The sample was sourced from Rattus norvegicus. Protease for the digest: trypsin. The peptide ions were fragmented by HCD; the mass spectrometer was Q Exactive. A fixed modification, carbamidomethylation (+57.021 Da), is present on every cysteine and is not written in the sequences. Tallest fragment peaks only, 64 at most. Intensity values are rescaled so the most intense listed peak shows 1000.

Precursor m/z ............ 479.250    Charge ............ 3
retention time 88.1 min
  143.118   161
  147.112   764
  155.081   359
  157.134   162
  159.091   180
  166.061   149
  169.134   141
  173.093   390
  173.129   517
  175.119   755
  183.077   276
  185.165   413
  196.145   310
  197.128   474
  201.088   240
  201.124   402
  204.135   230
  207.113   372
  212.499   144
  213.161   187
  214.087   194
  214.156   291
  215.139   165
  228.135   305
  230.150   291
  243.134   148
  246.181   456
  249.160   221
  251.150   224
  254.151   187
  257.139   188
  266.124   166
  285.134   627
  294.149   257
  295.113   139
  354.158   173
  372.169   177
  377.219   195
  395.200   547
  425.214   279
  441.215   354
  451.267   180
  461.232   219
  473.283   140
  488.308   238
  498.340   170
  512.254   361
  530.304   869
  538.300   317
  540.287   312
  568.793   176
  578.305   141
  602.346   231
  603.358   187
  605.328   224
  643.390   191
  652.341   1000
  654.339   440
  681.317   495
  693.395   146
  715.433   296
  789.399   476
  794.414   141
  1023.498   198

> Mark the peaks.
[(173.09, "a2"), (175.12, "y1"), (183.08, "b2-H2O"), (201.09, "b2"), (354.16, "internal SFH-H2O"), (372.17, "internal SFH"), (395.20, "y6++"), (425.21, "y3"), (441.22, "b8-NH3++"), (512.25, "y8++"), (538.30, "y4"), (568.79, "y9++"), (652.34, "y5"), (789.40, "y6"), (1023.50, "y8")]

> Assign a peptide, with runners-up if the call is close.
EAVLSFHNISYR
Est. probability: 99%
Likely interfering peptide: HLETAEILGANIR (3+), giving b2 251.15, y4 473.28, y5 530.30, y6 643.39, b6 681.32